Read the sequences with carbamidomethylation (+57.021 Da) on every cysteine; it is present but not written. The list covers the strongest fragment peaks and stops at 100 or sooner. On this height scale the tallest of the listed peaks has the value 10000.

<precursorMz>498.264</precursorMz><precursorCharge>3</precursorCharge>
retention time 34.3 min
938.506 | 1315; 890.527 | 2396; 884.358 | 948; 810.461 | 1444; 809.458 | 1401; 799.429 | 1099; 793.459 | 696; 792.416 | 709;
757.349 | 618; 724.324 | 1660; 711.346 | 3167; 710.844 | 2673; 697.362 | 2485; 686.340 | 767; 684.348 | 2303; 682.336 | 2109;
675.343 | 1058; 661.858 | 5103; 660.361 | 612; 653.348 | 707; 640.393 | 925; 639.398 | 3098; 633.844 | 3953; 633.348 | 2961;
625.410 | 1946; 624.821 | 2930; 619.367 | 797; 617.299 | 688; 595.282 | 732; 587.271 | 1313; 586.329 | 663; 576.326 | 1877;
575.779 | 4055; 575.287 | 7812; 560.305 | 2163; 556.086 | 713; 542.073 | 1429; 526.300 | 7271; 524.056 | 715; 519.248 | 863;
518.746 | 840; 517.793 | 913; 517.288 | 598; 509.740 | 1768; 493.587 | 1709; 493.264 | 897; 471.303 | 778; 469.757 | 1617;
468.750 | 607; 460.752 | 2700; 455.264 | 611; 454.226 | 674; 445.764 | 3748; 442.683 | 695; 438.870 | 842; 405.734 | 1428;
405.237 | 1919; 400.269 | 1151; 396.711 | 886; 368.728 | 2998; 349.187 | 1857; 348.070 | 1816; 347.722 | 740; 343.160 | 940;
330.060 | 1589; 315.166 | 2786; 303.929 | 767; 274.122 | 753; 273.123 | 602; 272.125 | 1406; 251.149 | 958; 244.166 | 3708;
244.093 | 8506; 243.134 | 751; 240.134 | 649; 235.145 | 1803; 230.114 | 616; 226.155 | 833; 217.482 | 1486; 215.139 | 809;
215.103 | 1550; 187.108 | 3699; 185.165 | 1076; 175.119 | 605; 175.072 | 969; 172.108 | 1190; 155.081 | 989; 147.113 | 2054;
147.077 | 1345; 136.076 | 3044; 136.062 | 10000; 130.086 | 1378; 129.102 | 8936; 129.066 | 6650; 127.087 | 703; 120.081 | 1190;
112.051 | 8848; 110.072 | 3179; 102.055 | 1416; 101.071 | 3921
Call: SSGSQGVPGPPAPARK
Chance of being right: 90%
PTMs: none | Bonds covered: 7 of 15 | Protein match: PDZ domain-containing protein GIPC2 (Gipc2, Q9Z2H7) | Location: 26-41
Interpreted peaks: y1 = 147.113 | y4 = 471.303 | y6 = 639.398 | y7++ = 368.728 | y8 = 793.459 | y9 = 890.527 | y9++ = 445.764 | b2 = 175.072 | b9 = 757.349 | y1-H2O = 129.102 | y1-NH3 = 130.086 | a2 = 147.077 | Imm-Q = 101.071

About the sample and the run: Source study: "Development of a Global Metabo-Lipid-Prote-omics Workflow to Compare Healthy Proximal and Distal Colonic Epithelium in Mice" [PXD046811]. Sample: Mus musculus. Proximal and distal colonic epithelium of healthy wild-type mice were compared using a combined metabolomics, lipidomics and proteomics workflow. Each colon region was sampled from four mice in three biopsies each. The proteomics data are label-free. Experimental condition: genotype: wild type; health: healthy. Digestion enzyme: trypsin. Instrument: Q Exactive HF-X (fragmentation by HCD).